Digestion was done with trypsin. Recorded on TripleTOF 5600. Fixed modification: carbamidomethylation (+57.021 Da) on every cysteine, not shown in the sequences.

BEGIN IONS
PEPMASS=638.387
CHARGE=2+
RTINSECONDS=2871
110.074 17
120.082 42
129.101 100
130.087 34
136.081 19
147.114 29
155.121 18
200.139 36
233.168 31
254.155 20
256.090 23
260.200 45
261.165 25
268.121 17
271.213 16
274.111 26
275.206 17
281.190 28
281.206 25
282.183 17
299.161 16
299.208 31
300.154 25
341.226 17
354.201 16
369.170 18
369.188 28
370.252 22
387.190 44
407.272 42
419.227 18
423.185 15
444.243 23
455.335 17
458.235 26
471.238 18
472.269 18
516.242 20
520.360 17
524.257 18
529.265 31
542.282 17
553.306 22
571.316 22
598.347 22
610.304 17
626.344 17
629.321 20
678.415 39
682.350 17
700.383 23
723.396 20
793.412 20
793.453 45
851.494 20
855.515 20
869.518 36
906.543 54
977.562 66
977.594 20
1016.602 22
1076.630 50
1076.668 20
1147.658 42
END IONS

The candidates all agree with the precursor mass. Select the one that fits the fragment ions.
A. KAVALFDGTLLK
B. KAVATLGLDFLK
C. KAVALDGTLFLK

C fits best.

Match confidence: 99%
Labelled peaks: 120.08 imm F, 130.09 y(1)-NH3, 147.11 y(1), 200.14 b(2), 260.20 y(2), 271.21 a(3), 282.18 b(3)-NH3, 299.21 b(3), 370.25 b(4), 387.19 int LDGT, 407.27 y(3), 520.36 y(4), 598.35 b(6), 678.42 y(6), 793.45 y(7), 851.49 b(9)-H2O, 869.52 b(9), 906.54 y(8), 977.56 y(9), 1016.60 b(10), 1076.63 y(10), 1147.66 y(11)